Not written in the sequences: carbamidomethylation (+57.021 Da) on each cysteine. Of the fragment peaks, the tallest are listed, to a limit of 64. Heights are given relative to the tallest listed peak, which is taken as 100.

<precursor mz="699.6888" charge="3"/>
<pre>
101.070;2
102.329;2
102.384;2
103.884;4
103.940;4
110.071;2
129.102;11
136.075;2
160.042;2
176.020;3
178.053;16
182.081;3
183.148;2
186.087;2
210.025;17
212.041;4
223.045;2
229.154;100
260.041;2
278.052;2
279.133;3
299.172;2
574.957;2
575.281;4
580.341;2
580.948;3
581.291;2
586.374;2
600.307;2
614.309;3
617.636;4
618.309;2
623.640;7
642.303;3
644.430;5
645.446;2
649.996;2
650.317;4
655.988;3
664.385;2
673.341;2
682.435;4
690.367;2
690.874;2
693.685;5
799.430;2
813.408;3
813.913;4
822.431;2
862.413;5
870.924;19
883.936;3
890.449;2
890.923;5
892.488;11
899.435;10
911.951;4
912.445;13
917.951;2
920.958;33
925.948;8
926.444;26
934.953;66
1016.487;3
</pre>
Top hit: QGIPRAESGGKGERMADGAPL
Confidence in the match: 0.90
Modifications: none | Chemical formula: C86H145N29O30S | Monoisotopic mass: 2096.0433 Da | Mass error: +0.6 ppm | Cleavages seen: 7 of 20 | Neutral mass: 2096.045 Da | Stretches of unproven order: Q1-G2, P4-K11, G12-A16, P20-L21
Identified fragments:
101.07 → a1
186.09 → b2
229.15 → y2
299.17 → b3
693.69 → precursor-H2O^3
813.41 → b16^2
813.91 → b16^2 13C
862.41 → b17-NH3^2
870.92 → b17^2
890.92 → b18-NH3^2
899.44 → b18^2
925.95 → b19-H2O^2
926.44 → b19-NH3^2
934.95 → b19^2
1016.49 → y10

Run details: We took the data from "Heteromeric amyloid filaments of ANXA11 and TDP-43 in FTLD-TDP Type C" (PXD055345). Sample origin: Homo sapiens. Digestion of the proteins employed chymotrypsin. MS/MS on Q Exactive Plus, fragmentation by HCD.